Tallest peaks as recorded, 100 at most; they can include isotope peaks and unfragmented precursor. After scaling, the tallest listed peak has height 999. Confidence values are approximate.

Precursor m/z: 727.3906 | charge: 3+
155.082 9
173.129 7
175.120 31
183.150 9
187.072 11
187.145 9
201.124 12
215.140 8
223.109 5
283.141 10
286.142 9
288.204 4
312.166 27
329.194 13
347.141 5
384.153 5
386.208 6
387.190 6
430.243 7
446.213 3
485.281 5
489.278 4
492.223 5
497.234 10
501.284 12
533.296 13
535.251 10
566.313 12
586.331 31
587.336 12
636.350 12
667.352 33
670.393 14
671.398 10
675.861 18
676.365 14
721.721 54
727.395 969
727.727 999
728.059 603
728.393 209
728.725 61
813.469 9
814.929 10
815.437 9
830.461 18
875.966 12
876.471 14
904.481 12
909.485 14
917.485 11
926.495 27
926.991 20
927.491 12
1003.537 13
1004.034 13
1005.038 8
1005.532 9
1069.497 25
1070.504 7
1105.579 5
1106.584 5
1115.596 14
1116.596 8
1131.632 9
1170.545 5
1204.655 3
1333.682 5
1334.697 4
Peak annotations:
175.120	y1+
329.194	y3+
430.243	y4+
501.284	y5+
830.461	y8+
1115.596	y11+
636.350	y12++
814.929	y15++
155.082	b2+
283.141	b3+
667.352	b6+
909.485	b8+
533.296	b9++
675.861	b12++
875.966	b16++
926.495	b17++
1003.537	b19++
312.166	y3-NH3+
1105.579	b10-NH3+
1204.655	b11-NH3+
1333.682	b12-NH3+
917.485	b17-H2O++
721.721	prec-NH3+++
727.395	prec+++
286.142	int GVE
676.365	b12++ isotope
727.727	prec+++ isotope
728.059	prec+++ 2nd isotope
728.393	prec+++ 3rd isotope
815.437	y15++ isotope
876.471	b16++ isotope
926.991	b17++ isotope
927.491	b17++ 2nd isotope
1004.034	b19++ isotope
1106.584	b10-NH3+ isotope
1116.596	y11+ isotope
Candidates, best first: {"GPQIRDLERGVEICIATPGR": "confident, 99%"}
Mods: none
Molecular formula: C92H158N30O29S
Monoisotopic mass: 2179.1532 Da
Mass error: -1.5 ppm
Intensity explained: 90%
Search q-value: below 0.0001

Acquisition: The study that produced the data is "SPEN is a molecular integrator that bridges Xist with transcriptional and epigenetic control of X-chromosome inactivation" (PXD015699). Species: Mus musculus. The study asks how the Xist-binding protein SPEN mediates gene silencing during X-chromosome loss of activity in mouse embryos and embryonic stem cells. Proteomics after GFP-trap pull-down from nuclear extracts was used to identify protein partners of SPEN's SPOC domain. Sample details: material: nuclear extract; extract: GFP-trap immunoprecipitate. Proteins were subjected to digestion with trypsin. Spectra were recorded on Q Exactive HF-X using HCD fragmentation.